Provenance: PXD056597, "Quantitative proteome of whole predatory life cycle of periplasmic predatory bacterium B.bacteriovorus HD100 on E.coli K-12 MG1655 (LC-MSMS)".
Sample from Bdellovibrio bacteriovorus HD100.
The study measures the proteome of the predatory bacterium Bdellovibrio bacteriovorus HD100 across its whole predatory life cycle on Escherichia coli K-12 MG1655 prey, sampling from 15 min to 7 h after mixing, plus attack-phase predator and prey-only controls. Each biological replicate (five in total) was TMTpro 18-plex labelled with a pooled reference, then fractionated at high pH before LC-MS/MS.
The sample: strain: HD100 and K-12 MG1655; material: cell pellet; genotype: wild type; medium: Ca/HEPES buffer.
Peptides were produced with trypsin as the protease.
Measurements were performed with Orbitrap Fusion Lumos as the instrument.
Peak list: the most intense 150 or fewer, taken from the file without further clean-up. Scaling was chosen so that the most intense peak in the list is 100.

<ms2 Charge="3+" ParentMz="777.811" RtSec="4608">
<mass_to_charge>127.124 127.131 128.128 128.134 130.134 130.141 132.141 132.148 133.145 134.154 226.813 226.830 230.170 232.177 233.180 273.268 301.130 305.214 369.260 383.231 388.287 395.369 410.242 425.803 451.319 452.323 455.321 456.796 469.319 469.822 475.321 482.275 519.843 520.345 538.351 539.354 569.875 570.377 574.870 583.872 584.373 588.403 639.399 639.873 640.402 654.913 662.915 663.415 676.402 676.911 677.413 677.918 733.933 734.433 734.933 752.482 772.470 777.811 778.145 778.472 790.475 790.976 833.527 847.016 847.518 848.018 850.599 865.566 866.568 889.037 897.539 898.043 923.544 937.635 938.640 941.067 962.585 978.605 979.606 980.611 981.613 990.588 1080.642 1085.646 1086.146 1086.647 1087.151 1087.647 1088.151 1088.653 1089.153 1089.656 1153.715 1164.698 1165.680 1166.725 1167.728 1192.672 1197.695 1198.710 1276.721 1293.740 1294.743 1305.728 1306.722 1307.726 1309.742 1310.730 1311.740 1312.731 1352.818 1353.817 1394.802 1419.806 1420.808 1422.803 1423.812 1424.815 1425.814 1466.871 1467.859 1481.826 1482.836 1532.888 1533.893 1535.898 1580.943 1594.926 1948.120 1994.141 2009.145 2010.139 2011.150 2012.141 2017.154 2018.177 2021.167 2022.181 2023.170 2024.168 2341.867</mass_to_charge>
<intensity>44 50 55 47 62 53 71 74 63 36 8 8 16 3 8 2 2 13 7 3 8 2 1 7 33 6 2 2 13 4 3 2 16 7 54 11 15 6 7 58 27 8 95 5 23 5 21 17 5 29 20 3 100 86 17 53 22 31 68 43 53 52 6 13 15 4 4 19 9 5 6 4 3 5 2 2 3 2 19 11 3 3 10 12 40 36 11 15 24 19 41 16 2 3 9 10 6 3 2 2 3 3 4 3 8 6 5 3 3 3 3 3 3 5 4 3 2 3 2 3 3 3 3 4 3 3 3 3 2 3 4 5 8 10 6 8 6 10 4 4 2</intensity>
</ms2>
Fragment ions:
451.32 y1
538.35 y2
639.40 y3
752.48 y4
865.57 y5
979.61 y6
1165.68 y7
1293.74 y8
1394.80 y9
1481.83 y10
369.26 b1++
850.60 b2
425.80 b2++
937.64 b3
469.32 b3++
519.84 b4++
583.87 b5++
1352.82 b6
676.91 b6++
1466.87 b7
733.93 b7++
790.48 b8++
847.02 b9++
897.54 b10++
962.59 y6-NH3
1276.72 y8-NH3
574.87 b5-H2O++
777.81 prec+++
301.13 internal-WN
305.21 intact tag
127.12 reporter
127.13 reporter
128.13 reporter
128.13 reporter
130.13 reporter
130.14 reporter
132.14 reporter
132.15 reporter
133.15 reporter
134.15 reporter
452.32 y1 isotope
469.82 b3++ isotope
520.35 b4++ isotope
539.35 y2 isotope
584.37 b5++ isotope
640.40 y3 isotope
677.41 b6++ isotope
677.92 b6++ 2nd isotope
734.43 b7++ isotope
734.93 b7++ 2nd isotope
778.15 prec+++ isotope
778.47 prec+++ 2nd isotope
790.98 b8++ isotope
847.52 b9++ isotope
848.02 b9++ 2nd isotope
866.57 y5 isotope
898.04 b10++ isotope
938.64 b3 isotope
980.61 y6 isotope
981.61 y6 2nd isotope
1294.74 y8 isotope
1353.82 b6 isotope
1482.84 y10 isotope
Possible identities:
1. [TMTpro]-K[TMTpro]LSTQWNLLTSK[TMTpro]: 0.99
Mods: a TMTpro tag on the N-terminus, a TMTpro tag on K1 and a TMTpro tag on K12 | Theoretical neutral mass: 2330.4144 Da | Share of listed intensity explained: 74% | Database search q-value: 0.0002 | From protein: Probable signale peptide (Bd2606, Q6MK10) | Residues: 131-142 | Precursor neutral mass: 2330.411 Da